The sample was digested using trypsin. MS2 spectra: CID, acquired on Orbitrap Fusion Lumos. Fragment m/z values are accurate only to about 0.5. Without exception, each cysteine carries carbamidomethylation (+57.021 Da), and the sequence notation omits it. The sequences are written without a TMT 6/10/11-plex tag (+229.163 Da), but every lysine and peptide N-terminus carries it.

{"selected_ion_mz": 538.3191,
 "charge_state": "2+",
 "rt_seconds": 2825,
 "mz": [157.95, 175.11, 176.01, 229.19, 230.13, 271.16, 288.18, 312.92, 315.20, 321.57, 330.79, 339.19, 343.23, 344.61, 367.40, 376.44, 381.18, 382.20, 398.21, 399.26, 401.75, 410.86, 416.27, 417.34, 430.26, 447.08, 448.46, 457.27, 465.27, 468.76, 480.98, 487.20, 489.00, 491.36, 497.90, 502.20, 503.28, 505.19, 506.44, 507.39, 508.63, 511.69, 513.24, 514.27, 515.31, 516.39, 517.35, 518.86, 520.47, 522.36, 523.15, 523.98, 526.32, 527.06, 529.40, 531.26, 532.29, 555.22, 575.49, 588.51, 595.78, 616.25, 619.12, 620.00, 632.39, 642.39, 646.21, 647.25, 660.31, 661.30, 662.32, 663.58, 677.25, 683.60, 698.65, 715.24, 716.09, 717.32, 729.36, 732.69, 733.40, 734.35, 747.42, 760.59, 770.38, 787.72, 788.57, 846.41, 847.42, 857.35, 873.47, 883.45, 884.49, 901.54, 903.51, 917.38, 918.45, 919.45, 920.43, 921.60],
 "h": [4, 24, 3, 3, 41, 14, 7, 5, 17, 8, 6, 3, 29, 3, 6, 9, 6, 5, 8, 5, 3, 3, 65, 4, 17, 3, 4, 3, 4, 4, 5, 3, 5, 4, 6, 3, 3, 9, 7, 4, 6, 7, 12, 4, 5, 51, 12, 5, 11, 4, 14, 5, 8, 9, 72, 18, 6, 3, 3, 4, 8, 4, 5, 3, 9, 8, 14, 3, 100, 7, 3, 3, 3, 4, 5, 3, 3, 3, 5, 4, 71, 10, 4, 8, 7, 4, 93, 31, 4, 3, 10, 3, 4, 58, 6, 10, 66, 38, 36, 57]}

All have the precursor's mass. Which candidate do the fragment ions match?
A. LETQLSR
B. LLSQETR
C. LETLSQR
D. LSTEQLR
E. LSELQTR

D, which is LSTEQLR. Matches among the b and y ions: 6 for A, 6 for B, 6 for C, 12 for D and 8 for E.

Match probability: 99%
Assigned peaks: 175.11 (y(1)); 271.16 (y(2)-NH3); 288.18 (y(2)); 315.20 (a(1)); 343.23 (b(1)); 398.21 (y(3)-H2O); 416.27 (y(3)); 417.34 (y(3) isotope); 430.26 (b(2)); 503.28 (a(3)); 513.24 (b(3)-H2O); 514.27 (b(3)-H2O isotope); 529.40 (precursor-H2O++); 531.26 (b(3)); 532.29 (b(3) isotope); 632.39 (a(4)); 642.39 (b(4)-H2O); 646.21 (y(5)); 647.25 (y(5) isotope); 660.31 (b(4)); 661.30 (b(4) isotope); 733.40 (y(6)); 734.35 (y(6) isotope); 770.38 (b(5)-H2O); 788.57 (b(5)); 873.47 (a(6)); 883.45 (b(6)-H2O); 884.49 (b(6)-NH3); 901.54 (b(6))